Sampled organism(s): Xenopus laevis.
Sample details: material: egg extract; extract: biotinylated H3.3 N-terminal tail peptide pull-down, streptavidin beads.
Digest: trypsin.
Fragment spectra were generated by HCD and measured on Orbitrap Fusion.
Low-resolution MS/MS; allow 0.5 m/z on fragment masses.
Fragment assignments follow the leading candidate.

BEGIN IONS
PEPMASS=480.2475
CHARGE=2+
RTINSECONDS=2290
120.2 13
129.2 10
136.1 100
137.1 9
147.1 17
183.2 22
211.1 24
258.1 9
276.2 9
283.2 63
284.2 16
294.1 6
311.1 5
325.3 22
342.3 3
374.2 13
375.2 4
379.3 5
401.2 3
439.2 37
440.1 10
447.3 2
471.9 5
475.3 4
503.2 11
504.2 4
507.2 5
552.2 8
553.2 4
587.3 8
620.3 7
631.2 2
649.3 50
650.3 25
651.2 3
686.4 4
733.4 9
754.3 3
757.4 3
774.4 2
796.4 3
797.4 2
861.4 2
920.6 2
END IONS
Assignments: 283.2 [a2], 649.3 [y5], 439.2 [y3], 650.3 [y5+i], 325.3 [y5(2+)], 147.1 [y1], 120.2 [imm. F], 503.2 [b4-18], 129.2 [y1-18], 440.1 [y3+i], 258.1 [y2-18], 276.2 [y2], 552.2 [y4], 294.1 [b2-17], 311.1 [b2], 504.2 [b4-18+i], 553.2 [y4+i], 796.4 [y6], 631.2 [y5-18]
Peptide: YFPIYEK
Est. probability: 99%
Close rivals: none
PTMs: none; Bond coverage: 6 of 6; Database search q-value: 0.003